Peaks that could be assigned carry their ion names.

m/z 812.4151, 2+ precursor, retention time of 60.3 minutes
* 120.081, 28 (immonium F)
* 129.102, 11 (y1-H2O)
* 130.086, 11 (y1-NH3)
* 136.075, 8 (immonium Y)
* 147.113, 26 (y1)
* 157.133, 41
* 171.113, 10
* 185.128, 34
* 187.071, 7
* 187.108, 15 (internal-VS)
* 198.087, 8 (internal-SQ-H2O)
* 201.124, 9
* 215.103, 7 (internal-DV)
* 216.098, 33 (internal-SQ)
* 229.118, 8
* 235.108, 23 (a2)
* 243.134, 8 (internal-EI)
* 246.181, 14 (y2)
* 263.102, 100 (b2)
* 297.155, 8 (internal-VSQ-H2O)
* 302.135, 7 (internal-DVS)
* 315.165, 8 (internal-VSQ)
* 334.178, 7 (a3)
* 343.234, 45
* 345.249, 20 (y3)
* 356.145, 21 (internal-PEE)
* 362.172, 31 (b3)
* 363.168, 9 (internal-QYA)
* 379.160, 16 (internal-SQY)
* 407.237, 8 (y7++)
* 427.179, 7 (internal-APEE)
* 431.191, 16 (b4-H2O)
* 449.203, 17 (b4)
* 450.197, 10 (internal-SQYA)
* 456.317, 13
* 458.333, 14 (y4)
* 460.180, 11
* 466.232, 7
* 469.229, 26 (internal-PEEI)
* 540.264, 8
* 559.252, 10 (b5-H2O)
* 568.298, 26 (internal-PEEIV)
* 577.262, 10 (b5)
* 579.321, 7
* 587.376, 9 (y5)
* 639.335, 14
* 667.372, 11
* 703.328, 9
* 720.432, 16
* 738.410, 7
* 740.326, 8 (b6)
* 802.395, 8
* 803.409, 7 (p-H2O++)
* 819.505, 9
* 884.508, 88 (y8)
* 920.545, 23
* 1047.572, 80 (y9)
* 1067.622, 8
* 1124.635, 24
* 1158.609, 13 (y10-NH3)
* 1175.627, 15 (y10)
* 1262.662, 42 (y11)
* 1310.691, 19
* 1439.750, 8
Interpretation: FDVSQYAPEEIVVK
Assignment confidence: confident, 99%
Also possible: nothing close
Modified residues: none; Calculated mass: 1622.8192 Da; Error: -2.2 ppm; Share of listed intensity explained: 70%; Species: Psylliodes chrysocephalus; Precursor neutral mass: 1622.816 Da; Residues whose order the peaks leave open: F1-D2, P8-E9

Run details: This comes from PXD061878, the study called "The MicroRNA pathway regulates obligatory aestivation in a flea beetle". Taxon: Psylliodes chrysocephalus. Experimental condition: material: whole body, adult females (pool of 4). The digestion used trypsin. The measurements used Q Exactive as the mass spectrometer and HCD for fragmentation.